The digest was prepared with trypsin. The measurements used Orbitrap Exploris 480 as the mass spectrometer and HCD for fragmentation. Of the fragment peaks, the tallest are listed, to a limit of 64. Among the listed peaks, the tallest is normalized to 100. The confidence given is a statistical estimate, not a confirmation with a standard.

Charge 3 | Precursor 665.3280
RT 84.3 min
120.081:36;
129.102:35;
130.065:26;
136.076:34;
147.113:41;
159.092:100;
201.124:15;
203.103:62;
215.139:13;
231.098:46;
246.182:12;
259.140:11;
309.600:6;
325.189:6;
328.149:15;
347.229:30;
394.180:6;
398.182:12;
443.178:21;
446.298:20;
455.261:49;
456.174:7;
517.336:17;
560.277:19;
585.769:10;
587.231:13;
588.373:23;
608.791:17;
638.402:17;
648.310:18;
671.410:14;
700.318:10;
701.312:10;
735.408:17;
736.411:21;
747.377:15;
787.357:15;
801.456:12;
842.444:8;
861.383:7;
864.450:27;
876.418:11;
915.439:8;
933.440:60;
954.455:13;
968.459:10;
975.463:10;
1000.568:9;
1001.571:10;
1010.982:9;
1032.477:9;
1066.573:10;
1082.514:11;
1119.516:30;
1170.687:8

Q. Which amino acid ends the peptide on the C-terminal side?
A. Lysine, K.

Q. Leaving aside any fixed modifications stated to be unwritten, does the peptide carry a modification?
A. Yes. Mods: oxidation on M13.

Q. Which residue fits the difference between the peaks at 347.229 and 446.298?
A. The gap amounts to 99.069; the matching residue is valine (V) at residue mass 99.068.

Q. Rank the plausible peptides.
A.
1. TEPTEDSGISLEM(ox)AAVTVK, probability 99%

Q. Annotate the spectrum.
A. 147.11 y1 | 246.18 y2 | 347.23 y3 | 446.30 y4 | 517.34 y5 | 588.37 y6 | 735.41 y7 | 864.45 y8 | 231.10 b2 | 328.15 b3 | 129.10 y1-H2O | 215.14 y4-NH3^2+ | 671.41 y7-CH4SO | 1000.57 y10-CH4SO | 203.10 a2 | 443.18 internal PTED | 587.23 internal PTEDSG | 1001.57 y10-CH4SO isotope

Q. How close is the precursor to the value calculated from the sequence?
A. Computed m/z 665.3260, giving +3.0 ppm error.

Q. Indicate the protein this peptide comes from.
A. General transcription factor II-I (GTF2I, P78347), residues 222 to 240.

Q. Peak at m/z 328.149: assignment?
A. m/z: 328.149 | Ion: b3 | Description: the first 3 residues (TEP), charge 1+

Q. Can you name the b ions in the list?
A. b2 and b3.